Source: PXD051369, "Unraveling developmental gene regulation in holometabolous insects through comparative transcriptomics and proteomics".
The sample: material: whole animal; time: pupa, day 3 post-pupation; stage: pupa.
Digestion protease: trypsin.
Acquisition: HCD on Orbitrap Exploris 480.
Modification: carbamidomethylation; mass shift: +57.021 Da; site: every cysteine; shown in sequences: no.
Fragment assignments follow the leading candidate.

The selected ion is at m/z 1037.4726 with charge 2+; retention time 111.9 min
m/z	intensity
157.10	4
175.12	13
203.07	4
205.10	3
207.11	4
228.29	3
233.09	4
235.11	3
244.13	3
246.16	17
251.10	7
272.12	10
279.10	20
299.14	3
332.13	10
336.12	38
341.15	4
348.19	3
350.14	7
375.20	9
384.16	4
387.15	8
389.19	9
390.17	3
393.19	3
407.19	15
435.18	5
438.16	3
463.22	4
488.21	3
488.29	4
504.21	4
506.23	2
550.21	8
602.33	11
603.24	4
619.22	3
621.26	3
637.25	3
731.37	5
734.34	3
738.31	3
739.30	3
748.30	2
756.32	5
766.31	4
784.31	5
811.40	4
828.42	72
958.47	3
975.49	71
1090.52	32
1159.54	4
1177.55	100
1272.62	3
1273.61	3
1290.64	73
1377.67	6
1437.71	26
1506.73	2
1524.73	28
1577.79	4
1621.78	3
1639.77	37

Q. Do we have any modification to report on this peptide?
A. No, nothing to report.

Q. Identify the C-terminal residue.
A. Arginine, R.

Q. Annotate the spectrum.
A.
y1+ +R: 175.12
y2+ +A: 246.16
y3+ +E: 375.20
y5+ +NL: 602.33
y6+ +E: 731.37
y7+ +P: 828.42
y8+ +F: 975.49
y9+ +D: 1090.52
y10+ +S: 1177.55
y11+ +L: 1290.64
y12+ +F: 1437.71
y13+ +S: 1524.73
y14+ +D: 1639.77
b2+ +YD: 279.10
b3+ +G: 336.12
b4+ +V: 435.18
b5+ +D: 550.21
b6+ +S: 637.25
b7+ +F: 784.31
y7-NH3+: 811.40
y8-NH3+: 958.47
y10-H2O+: 1159.54
y11-H2O+: 1272.62
y11-NH3+: 1273.61
y13-H2O+: 1506.73
b7-H2O+: 766.31
a2+: 251.10
a4+: 407.19
a7+: 756.32
int. GV: 157.10
int. DS: 203.07
int. SF-CO: 207.11
int. SF: 235.11
int. DGV: 272.12
int. DSF-H2O: 332.13
int. PEN: 341.15
int. SFL: 348.19
int. DSF: 350.14
int. DGVD: 387.15
int. DSFL: 463.22

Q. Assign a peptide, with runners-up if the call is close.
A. YDGVDSFLSDFPENLEAR, confident

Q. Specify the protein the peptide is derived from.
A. Carboxylic ester hydrolase (101740845, A0A8R2AIW5), residues 295 to 312; number of other genes with the same peptide: 1.

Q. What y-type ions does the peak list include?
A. y1, y2, y3, y5, y6, y7, y8, y9, y10, y11, y12, y13 and y14.